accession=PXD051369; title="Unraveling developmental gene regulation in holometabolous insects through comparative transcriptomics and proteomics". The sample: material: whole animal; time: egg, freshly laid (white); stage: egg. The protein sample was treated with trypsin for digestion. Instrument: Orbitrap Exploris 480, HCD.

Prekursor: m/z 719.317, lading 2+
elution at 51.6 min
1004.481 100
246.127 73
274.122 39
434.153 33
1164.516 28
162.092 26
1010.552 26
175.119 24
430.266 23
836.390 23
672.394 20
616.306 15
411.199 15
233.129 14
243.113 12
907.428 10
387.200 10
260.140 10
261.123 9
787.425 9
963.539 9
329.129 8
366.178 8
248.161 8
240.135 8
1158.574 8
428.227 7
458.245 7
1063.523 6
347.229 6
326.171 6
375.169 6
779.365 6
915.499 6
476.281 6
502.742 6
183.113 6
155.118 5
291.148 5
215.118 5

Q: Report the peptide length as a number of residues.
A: Residues: 13.

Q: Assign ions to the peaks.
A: 1004.481 = y(10), 246.127 = a(2), 274.122 = b(2), 434.153 = b(3), 1164.516 = y(11), 175.119 = y(1), 836.390 = y(8), 616.306 = y(6), 907.428 = y(9), 387.200 = y(3), 329.129 = C[+57.0215]PA internal, 240.135 = AAP internal, 779.365 = y(7), 502.742 = y(10)^2

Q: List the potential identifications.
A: C[+57.0215]LC[+57.0215]PAGYSAAPDR (99%)

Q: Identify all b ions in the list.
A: b2 and b3.

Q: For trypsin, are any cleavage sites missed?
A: None were missed.

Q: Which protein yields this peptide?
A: EGF-like domain-containing protein (692651, A0A8R2R6E2), residues 1695 to 1707; the same sequence is also encoded elsewhere (other genes: 1).

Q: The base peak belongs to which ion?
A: Peak at m/z 1004.481, assigned y(10): the last 10 residues (PAGYSAAPDR), charge 1+.